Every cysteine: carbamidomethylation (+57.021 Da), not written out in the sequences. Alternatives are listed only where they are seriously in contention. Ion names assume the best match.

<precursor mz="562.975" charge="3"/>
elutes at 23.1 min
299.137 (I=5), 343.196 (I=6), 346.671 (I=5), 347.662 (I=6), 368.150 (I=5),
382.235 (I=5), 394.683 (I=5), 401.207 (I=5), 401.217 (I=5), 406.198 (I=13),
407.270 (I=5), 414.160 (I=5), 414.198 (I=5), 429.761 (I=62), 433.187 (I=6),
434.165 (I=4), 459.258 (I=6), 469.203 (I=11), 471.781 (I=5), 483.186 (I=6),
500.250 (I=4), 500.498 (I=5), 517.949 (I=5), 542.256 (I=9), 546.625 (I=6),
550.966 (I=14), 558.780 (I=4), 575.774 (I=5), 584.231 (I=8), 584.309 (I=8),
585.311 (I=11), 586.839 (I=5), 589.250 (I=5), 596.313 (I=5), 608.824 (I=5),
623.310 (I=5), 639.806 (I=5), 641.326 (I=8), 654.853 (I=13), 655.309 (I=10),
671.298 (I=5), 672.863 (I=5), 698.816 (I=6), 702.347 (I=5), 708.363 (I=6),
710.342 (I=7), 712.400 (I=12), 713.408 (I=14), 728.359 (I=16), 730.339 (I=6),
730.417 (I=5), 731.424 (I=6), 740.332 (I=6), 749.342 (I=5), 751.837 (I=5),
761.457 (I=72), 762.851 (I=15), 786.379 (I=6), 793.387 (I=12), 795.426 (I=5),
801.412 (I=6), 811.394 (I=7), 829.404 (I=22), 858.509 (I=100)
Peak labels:
761.457 → y6
858.509 → y7 +P
429.761 → y7^2+
672.863 → y12^2+
343.196 → b3 +VKD
641.326 → b6 +P[+15.9949]NA
728.359 → b7 +S
829.404 → b8 +T
623.310 → b6-H2O
710.342 → b7-H2O
811.394 → b8-H2O
406.198 → b8-H2O^2+
801.412 → a8
299.137 → internal-P[+15.9949]NA
414.160 → internal-DP[+15.9949]NA
584.309 → internal-PPEFL
712.400 → internal-PPEFLK
Peptide: VKDP[+15.9949]NASTPPEFLKK
Reliability: 0.40

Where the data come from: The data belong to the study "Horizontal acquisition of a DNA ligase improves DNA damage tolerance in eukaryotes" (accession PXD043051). The analysed material came from Adineta vaga. Sample details: material: whole animal soluble protein extract. For digestion, trypsin was used. The mass spectrometer was timsTOF Pro.